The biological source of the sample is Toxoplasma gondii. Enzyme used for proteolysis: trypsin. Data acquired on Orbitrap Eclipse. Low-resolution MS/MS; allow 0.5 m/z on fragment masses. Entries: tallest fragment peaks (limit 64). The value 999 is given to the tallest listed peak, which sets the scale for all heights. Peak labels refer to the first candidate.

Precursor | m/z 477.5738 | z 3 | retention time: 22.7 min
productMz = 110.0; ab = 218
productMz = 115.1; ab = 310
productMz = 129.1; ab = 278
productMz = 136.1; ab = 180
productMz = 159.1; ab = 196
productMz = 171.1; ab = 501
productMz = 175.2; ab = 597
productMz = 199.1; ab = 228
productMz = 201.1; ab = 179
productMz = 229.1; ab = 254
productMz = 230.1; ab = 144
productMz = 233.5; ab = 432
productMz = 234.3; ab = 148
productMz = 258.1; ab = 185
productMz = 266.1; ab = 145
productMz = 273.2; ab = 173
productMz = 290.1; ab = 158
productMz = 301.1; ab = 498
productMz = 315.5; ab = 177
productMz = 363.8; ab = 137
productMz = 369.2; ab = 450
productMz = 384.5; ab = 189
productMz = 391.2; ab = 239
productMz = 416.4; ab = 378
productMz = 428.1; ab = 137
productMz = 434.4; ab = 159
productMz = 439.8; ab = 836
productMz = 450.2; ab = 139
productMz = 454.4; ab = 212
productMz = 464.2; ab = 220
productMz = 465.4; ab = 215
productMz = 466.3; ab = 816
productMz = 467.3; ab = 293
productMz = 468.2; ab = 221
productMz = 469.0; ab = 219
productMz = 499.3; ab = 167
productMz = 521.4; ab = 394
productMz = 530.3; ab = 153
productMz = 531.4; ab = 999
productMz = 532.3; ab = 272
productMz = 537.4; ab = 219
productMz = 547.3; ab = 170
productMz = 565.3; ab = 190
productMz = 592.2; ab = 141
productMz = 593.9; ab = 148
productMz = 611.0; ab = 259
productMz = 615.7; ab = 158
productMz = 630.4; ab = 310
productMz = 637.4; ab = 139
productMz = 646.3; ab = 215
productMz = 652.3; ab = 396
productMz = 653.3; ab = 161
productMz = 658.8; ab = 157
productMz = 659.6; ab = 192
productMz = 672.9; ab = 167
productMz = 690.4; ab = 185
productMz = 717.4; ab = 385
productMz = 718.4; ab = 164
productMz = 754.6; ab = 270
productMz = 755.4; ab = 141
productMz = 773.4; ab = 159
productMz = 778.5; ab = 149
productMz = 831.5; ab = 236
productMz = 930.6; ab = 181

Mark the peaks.
mz,ion
175.2,y1 +R
531.4,y4 +DLK
630.4,y5 +V
717.4,y6 +S
831.5,y7 +N
930.6,y8 +V
530.3,y9^2 +E
439.8,y11^3 +PC[Carbamidomethyl]
115.1,b2 +GG
301.1,b6^2
499.3,b10-18^2
416.4,y3 or y7^2
532.3,y4 isotope
718.4,y6 isotope

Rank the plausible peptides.
1. GGPC[Carbamidomethyl]EVNSVDLKR (confidence 0.99)